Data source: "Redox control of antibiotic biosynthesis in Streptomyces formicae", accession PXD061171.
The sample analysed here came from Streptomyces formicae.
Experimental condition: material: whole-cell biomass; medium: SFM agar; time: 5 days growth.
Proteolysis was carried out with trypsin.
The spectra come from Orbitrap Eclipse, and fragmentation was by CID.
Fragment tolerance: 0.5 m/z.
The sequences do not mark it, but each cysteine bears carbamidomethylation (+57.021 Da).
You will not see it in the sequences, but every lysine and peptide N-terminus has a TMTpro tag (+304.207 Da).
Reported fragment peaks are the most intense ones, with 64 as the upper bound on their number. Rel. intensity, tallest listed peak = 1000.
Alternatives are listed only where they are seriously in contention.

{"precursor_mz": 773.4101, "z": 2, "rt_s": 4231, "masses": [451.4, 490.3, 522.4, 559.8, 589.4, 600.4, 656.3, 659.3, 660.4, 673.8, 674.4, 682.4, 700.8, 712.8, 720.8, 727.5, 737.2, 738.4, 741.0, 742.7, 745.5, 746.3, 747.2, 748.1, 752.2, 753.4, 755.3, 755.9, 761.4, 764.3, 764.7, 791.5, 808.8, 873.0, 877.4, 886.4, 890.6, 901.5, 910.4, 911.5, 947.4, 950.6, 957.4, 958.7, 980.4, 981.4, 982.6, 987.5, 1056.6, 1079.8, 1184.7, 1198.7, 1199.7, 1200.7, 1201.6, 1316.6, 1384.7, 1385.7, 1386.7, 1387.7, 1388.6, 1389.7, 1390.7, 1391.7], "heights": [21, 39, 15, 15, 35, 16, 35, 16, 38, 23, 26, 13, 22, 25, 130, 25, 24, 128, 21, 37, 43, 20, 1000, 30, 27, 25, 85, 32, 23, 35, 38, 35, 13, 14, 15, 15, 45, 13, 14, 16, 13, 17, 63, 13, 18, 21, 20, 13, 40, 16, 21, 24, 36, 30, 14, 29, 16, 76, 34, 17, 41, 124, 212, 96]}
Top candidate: GQVAMVGFNYR
Match confidence: 0.99
Theoretical neutral mass: 1544.8094 Da; Precursor error: -2.4 ppm; Bond coverage: 6 of 10; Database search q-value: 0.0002; Order taken from the database: G7-R11
Fragment annotation:
| m/z | ion |
|---|---|
| 738.4 | y6-NH3 |
| 755.3 | y6 |
| 957.4 | y8 |
| 890.6 | b6 |
| 1056.6 | y9 |
| 490.3 | b2 |
| 660.4 | b4 |
| 656.3 | y5 |
| 791.5 | b5 |
| 589.4 | b3 |
| 1184.7 | y10 |